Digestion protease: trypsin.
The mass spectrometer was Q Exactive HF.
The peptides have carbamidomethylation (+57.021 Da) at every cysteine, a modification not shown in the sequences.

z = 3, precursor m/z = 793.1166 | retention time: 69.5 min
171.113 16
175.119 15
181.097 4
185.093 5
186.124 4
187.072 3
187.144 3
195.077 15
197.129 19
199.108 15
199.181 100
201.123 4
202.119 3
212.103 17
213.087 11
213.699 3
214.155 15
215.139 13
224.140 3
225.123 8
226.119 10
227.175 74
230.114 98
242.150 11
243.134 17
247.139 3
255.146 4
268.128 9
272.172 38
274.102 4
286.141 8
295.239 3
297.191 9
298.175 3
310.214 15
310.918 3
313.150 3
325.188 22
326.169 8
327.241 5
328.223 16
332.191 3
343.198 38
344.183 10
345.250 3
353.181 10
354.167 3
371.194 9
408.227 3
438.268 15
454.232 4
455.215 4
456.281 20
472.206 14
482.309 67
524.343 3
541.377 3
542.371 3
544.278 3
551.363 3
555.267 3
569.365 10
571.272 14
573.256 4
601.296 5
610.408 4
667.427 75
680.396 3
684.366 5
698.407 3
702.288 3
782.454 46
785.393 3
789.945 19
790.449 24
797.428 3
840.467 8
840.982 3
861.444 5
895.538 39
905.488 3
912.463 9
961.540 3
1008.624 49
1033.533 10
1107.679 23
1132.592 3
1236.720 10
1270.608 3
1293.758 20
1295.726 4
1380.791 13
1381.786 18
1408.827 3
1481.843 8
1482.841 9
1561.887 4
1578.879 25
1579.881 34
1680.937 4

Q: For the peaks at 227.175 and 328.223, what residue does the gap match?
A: A residue mass of 101.048, that of threonine (T), matches the observed gap of 101.048.

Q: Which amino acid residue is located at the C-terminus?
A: That is arginine (R).

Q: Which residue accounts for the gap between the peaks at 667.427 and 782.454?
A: Taking the difference yields 115.027, in agreement with aspartate (D), residue mass 115.027.

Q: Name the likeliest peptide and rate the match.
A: ILTQLETPTSGEVLLDGKPIPR
Certainty: secure, 99%

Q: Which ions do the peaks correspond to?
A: 199.181 is a2 | 230.114 is int TQ | 667.427 is y6 | 227.175 is b2 | 482.309 is y4 | 1008.624 is y9 | 782.454 is y7 | 895.538 is y8 | 343.198 is int LTQ | 272.172 is y2 | 1579.881 is y15 isotope | 1578.879 is y15 | 790.449 is y15²⁺ isotope | 1107.679 is y10 | 325.188 is int LTQ-H2O | 1293.758 is y12 | 456.281 is b4 | 789.945 is y15²⁺ | 197.129 is int LT-H2O | 1381.786 is y13 isotope | 243.134 is int LE | 212.103 is int TQ-H2O | 171.113 is int TP-CO | 328.223 is b3 | 438.268 is b4-H2O | 175.119 is y1 | 310.214 is b3-H2O | 199.108 is int TP | 214.155 is int QL-CO | 472.206 is int PTSGE | 571.272 is int PTSGEV | 215.139 is int LT | 1380.791 is y13 | 242.150 is int QL | 1236.720 is y11 | 344.183 is int LET | 353.181 is int QLE-H2O | 569.365 is b5 | 268.128 is int PTS-H2O | 1482.841 is y14 isotope | 297.191 is y5-NH3²⁺ | 371.194 is int QLE | 840.467 is y16²⁺ | 286.141 is int PTS | 1481.843 is y14 | 326.169 is int LET-H2O | 225.123 is int LE-H2O | 255.146 is y2-NH3 | 181.097 is int TP-H2O | 186.124 is int GK | 610.408 is y5 | 274.102 is int SGE | 680.396 is b6-H2O | 202.119 is int TQ-CO | 187.144 is int LT-CO | 187.072 is int GE | 698.407 is b6 | 961.540 is y18²⁺ | 551.363 is b5-H2O

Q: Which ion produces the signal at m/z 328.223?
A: Identity of m/z 328.223: b3 - the first 3 residues (ILT), charge 1+.